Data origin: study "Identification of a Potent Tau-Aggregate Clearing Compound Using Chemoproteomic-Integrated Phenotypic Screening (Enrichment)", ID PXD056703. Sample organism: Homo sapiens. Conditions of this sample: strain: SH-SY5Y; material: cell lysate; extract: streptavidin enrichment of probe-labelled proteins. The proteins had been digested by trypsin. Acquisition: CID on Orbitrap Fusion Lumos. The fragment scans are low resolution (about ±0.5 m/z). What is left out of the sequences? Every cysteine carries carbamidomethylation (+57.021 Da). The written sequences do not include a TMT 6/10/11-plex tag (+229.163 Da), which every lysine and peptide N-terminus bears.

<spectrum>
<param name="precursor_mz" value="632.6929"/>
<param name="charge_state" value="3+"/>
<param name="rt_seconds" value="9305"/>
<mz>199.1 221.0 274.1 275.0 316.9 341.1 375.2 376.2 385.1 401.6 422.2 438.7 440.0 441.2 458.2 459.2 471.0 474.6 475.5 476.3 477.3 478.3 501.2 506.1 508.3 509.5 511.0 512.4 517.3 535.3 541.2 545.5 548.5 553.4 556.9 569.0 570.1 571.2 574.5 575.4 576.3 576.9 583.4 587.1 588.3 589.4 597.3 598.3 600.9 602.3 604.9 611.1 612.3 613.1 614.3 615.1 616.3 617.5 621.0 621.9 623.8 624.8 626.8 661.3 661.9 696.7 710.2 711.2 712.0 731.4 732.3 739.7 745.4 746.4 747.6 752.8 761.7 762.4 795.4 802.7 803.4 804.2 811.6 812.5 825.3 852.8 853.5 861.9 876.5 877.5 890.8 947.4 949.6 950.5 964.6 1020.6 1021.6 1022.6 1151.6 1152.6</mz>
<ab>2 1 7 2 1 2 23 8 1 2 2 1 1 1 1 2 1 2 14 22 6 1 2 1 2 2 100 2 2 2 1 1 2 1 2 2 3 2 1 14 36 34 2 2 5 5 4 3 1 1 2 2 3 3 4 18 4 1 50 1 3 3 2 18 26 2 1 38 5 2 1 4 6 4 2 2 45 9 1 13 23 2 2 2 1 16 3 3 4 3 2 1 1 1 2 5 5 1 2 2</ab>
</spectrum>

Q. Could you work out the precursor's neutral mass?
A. 1895.057 Da, where the mass equals 3 times (m/z − 1.00728).

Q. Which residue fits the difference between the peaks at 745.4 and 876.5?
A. It works out to 131.1, which fits methionine (M) (residue mass 131.0).

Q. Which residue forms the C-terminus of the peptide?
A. R, that is, arginine.

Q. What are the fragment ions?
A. 511.0: b8^2 | 761.7: b13^2 | 711.2: b12^2 | 576.3: b9^2 | 803.4: b14-H2O^2 or b14-NH3^2 | 375.2: y3 | 476.3: y4 | 661.3: b11^2 | 852.8: b15-H2O^2 | 575.4: y5 | 475.5: b7^2 | 376.2: y3 isotope | 274.1: y2 | 477.3: y4 isotope | 745.4: y7 | 1020.6: b8 | 876.5: y8

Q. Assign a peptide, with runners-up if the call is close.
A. GFTPVAFAMLGVTTVR, probability 99%

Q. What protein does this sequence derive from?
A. Rhomboid domain-containing protein 2 (RHBDD2, Q6NTF9), residues 134 to 149.

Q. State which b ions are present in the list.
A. b7, b8, b9, b11, b12 and b13.

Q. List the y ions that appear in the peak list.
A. y2, y3, y4, y5, y7 and y8.